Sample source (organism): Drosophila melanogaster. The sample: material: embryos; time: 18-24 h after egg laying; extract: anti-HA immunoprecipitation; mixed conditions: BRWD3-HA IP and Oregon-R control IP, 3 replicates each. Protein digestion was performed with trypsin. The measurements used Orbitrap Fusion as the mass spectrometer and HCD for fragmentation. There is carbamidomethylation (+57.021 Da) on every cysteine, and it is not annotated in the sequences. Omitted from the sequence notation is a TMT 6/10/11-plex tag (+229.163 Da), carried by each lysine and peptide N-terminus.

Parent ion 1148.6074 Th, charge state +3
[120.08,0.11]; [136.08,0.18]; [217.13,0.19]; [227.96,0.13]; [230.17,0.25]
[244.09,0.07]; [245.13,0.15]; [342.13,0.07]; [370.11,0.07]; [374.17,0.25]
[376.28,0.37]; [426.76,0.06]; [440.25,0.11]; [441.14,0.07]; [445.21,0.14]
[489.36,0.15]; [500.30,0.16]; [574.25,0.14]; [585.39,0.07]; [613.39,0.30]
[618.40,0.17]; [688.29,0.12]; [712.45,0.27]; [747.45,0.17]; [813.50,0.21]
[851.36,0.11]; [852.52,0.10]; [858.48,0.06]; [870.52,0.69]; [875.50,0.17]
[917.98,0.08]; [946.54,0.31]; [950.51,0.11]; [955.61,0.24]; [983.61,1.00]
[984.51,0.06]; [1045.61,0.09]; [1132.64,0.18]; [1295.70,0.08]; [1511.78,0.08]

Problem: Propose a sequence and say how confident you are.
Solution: GVNLVTGIPFEAENYVSEYSVAQEELK
Chance of being right: 0.99

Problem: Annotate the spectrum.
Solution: y1 (376.28), y2 (489.36), y3 (618.40), y4 (747.45), y5 (875.50), y6 (946.54), y7 (1045.61), y8 (1132.64), y9 (1295.70), y11 (1511.78), b3 (500.30), b4 (613.39), b5 (712.45), b6 (813.50), b7 (870.52), b8 (983.61), y5-NH3 (858.48), b7-H2O (852.52), a4 (585.39), a8 (955.61), int(PF-CO) (217.13), int(EN) (244.09), int(PF) (245.13), int(PFE) (374.17), int(PFEA) (445.21), int(PFEAE) (574.25), int(PFEAEN) (688.29), imm. F (120.08), imm. Y (136.08), cleaved tag (230.17)